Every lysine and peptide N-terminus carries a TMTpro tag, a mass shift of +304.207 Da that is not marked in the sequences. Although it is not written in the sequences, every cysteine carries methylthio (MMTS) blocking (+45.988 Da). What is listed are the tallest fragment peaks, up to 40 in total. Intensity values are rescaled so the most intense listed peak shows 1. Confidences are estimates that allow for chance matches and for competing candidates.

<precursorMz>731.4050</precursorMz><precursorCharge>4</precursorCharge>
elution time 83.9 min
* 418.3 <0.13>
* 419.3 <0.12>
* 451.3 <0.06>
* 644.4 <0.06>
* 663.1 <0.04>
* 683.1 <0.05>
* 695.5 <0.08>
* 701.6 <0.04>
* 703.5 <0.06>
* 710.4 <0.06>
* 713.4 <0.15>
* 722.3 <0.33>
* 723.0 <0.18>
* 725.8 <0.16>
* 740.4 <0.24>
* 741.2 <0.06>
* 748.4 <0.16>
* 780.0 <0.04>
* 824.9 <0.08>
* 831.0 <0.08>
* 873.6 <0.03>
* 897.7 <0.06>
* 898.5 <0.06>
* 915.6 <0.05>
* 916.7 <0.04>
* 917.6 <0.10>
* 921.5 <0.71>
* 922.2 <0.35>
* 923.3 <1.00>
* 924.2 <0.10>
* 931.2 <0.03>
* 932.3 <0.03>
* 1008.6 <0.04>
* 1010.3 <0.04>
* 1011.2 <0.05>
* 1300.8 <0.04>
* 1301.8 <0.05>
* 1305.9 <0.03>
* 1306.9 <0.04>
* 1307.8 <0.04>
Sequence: QSIDALKDWFRDEMQK
Match probability: 0.99
Other candidates: n/a
Error: +0.6 ppm
Bond coverage: 8 of 15
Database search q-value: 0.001
Source protein: Eukaryotic translation initiation factor 5B (EIF5B, O60841)
Protein positions: 1189-1204
Stretches of unproven order: S2-D4, A5-L6, W9-D12, M14-Q15
Peak labels: 451.3 (y1), 683.1 (b7++), 695.5 (b12+++), 710.4 (y3), 713.4 (y8-H2O++), 722.3 (y8++), 725.8 (y12+++), 740.4 (b8++), 748.4 (b4), 780.0 (y9++), 831.0 (y15+++), 915.6 (b6-NH3), 932.3 (b6)

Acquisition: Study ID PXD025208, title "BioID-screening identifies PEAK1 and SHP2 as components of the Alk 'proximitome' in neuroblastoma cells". The biological source of the sample is Homo sapiens. Experimental condition: strain: neuroblastoma cell line expressing inducible ALK-BirA*; material: cells; extract: streptavidin pull-down of biotinylated proteins. Enzymatic digestion was performed using trypsin. How were the spectra acquired? On Orbitrap Fusion Lumos, using CID. Fragments were measured at unit resolution, so match them within 0.5 m/z.